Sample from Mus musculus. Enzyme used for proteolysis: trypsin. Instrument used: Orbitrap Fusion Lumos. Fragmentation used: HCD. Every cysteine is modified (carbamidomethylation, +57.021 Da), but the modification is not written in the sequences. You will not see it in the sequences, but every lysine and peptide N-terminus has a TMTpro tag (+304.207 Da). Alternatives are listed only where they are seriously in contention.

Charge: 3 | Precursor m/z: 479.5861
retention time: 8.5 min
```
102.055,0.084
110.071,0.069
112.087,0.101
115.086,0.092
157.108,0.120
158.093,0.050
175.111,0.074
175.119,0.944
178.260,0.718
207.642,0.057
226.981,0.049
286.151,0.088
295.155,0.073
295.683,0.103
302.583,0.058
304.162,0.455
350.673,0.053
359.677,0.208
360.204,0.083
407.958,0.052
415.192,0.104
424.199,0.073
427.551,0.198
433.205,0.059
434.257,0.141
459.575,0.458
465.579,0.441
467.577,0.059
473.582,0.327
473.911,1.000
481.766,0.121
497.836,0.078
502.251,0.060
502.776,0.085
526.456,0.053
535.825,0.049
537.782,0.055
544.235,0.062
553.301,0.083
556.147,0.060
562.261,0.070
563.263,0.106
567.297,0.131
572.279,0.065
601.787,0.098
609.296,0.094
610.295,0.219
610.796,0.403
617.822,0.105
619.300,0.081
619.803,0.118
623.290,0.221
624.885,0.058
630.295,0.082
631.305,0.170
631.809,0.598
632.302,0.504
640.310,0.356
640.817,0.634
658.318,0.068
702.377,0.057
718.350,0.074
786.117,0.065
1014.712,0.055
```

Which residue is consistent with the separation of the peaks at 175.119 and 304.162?
The residue matching the gap of 129.043 is glutamate (E), residue mass 129.043.

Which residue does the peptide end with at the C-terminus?
It is arginine (R).

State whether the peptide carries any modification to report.
Negative.

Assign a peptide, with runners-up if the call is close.
EREEREER, 85%; alternatively EEREREER, 15%
Another sequence also explains some of the peaks.

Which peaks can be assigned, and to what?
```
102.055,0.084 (E immonium)
110.071,0.069 (?)
112.087,0.101 (R-NH3 immonium)
115.086,0.092 (?)
157.108,0.120 (y1-H2O)
158.093,0.050 (y1-NH3)
175.111,0.074 (?)
175.119,0.944 (y1)
178.260,0.718 (?)
207.642,0.057 (?)
226.981,0.049 (?)
286.151,0.088 (y2-H2O)
295.155,0.073 (y4++)
295.683,0.103 (b2++)
302.583,0.058 (?)
304.162,0.455 (y2)
350.673,0.053 (y5-H2O++)
359.677,0.208 (y5++)
360.204,0.083 (b3++)
407.958,0.052 (?)
415.192,0.104 (y3-H2O)
424.199,0.073 (y6++)
427.551,0.198 (?)
433.205,0.059 (y3)
434.257,0.141 (b1)
459.575,0.458 (?)
465.579,0.441 (?)
467.577,0.059 (?)
473.582,0.327 (precursor-H2O+++)
473.911,1.000 (precursor-NH3+++)
481.766,0.121 (?)
497.836,0.078 (?)
502.251,0.060 (y7++)
502.776,0.085 (b5++)
526.456,0.053 (?)
535.825,0.049 (?)
537.782,0.055 (?)
544.235,0.062 (EERE internal)
553.301,0.083 (?)
556.147,0.060 (?)
562.261,0.070 (?)
563.263,0.106 (?)
567.297,0.131 (b6++)
572.279,0.065 (y4-NH3)
601.787,0.098 (?)
609.296,0.094 (?)
610.295,0.219 (?)
610.796,0.403 (?)
617.822,0.105 (?)
619.300,0.081 (?)
619.803,0.118 (?)
623.290,0.221 (?)
624.885,0.058 (?)
630.295,0.082 (?)
631.305,0.170 (?)
631.809,0.598 (?)
632.302,0.504 (?)
640.310,0.356 (?)
640.817,0.634 (?)
658.318,0.068 (?)
702.377,0.057 (b3-NH3)
718.350,0.074 (y5)
786.117,0.065 (?)
1014.712,0.055 (?)
```

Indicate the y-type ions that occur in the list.
y1, y2, y3, y4, y5, y6 and y7.

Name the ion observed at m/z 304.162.
m/z 304.162, ion y2, the last 2 residues (ER), charge 1+.

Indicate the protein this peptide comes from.
UBX domain-containing protein 1 (Ubxn1, Q922Y1), residues 108 to 115.

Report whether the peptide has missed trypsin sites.
missed=2; after R2 and R5.